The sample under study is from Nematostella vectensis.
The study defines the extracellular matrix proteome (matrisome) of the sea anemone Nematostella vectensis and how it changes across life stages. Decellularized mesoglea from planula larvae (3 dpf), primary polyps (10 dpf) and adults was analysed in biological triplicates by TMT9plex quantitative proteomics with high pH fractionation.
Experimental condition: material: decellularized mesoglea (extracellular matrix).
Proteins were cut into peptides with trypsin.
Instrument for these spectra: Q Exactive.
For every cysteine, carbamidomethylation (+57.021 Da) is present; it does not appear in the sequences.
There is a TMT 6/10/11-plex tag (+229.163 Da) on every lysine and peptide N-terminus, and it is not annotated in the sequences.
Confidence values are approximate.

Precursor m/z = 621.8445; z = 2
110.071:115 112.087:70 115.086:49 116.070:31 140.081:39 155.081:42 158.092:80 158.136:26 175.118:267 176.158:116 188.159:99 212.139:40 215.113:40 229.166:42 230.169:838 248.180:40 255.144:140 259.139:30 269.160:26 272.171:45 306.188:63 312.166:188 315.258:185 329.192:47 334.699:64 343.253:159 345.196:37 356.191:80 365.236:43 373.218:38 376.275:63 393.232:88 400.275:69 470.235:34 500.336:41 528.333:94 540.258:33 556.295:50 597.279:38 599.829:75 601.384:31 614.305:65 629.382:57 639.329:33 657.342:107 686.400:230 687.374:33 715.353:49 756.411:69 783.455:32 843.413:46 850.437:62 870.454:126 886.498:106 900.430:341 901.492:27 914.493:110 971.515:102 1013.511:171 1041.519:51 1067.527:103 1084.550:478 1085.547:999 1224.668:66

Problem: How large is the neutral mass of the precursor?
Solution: Evaluating 2 × (m/z − 1.00728) gives 1241.674 Da.

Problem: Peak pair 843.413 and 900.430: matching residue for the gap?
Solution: For a gap of 57.017, the match is glycine (G), with residue mass 57.021.

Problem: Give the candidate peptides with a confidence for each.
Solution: IGQTGPMGPR [99%]

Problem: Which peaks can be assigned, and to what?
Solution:
y1: 175.12
y2: 272.17
y3: 329.19
y6: 614.31
y7: 715.35
y8: 843.41
y9: 900.43
b1: 343.25
b2: 400.28
b3: 528.33
b4: 629.38
b5: 686.40
b6: 783.46
b7: 914.49
b8: 971.52
y1-NH3: 158.09
y2-NH3: 255.14
y3-NH3: 312.17
y5-NH3: 540.26
y6-NH3: 597.28
a1: 315.26
a3: 500.34
a4: 601.38
a7: 886.50
imm R-NH3: 112.09
whole tag: 230.17

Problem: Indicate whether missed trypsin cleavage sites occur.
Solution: It has none.

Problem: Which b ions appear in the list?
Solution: b1, b2, b3, b4, b5, b6, b7 and b8.